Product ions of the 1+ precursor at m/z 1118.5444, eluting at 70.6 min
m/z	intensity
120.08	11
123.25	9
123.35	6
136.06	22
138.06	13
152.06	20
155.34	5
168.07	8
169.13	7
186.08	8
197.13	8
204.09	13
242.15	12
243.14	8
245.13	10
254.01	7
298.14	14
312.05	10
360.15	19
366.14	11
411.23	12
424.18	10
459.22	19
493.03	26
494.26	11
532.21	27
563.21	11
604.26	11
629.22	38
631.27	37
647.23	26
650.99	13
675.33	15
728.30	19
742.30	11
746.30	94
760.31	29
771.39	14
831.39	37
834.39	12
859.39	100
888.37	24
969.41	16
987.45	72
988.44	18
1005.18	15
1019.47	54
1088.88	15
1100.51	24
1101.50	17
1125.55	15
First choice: VPFDGDDIQL, near certain
Modified residues: none; Molecular formula: C50H75N11O18; Calculated monoisotopic mass: 1117.5292 Da; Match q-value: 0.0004; Species: Homo sapiens
Peak annotations:
- 120.08: imm(F)
- 169.13: a(2)
- 197.13: b(2)
- 242.15: y(2)-H2O
- 245.13: PF internal
- 360.15: PFD internal
- 459.22: b(4)
- 532.21: PFDGD internal
- 631.27: b(6)
- 728.30: b(7)-H2O
- 746.30: b(7)
- 831.39: a(8)
- 859.39: b(8)
- 987.45: b(9)
- 1019.47: y(9)

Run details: organism=Homo sapiens. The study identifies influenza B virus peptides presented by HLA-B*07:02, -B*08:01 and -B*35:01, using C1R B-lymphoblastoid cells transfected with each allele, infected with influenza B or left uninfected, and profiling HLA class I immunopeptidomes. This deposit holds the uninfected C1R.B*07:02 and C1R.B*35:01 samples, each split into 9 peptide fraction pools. These peptides were analyzed without prior protease digestion. Source instrument: Q Exactive.